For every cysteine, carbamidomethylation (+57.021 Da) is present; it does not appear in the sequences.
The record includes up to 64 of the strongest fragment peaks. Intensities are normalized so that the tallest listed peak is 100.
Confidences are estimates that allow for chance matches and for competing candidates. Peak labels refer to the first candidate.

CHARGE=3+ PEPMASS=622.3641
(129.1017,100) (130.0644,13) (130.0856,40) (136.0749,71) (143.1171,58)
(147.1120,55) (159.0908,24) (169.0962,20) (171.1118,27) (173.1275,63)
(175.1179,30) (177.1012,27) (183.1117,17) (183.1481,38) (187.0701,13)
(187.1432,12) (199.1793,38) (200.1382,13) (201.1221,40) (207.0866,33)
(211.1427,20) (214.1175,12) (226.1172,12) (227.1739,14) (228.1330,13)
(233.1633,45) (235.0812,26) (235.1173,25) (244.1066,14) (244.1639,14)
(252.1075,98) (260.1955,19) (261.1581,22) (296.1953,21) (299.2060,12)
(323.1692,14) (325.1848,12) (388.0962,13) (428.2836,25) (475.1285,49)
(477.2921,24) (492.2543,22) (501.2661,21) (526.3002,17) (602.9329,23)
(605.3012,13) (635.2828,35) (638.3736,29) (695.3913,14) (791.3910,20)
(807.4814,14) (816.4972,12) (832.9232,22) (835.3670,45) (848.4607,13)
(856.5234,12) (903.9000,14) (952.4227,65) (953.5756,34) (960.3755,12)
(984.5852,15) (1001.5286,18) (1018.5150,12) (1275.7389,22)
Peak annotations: y1 (147.11); y2 (260.20); y4 (428.28); y8 (856.52); y9 (953.58); y9++ (477.29); y12 (1275.74); y12++ (638.37); y15++ (807.48); b2 (252.11); y1-H2O (129.10); y1-NH3 (130.09); b2-NH3 (235.08); internal-PPQ (323.17); internal-NPL (325.18); internal-PPFAL (526.30)
Proposed peptides: {"HNPLKPPQPPFALPAIK": "90%"}
Modified residues: none
Molecular formula: C90H141N23O20
Theoretical neutral mass: 1864.0723 Da
Error: -1.0 ppm
Backbone bonds with an ion: 7 of 16
Organism: Sparus aurata
Observed mass: 1864.070 Da
Residues the ladder does not order: H1-N2, P3-K5, P6-Q8, P10-L13, P14-A15

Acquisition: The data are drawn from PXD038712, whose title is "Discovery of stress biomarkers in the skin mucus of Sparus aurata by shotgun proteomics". The origin of the sample is Sparus aurata. Sample details: material: skin mucus; treatment: hypoxia. The proteins had been digested by trypsin. Spectra from Q Exactive.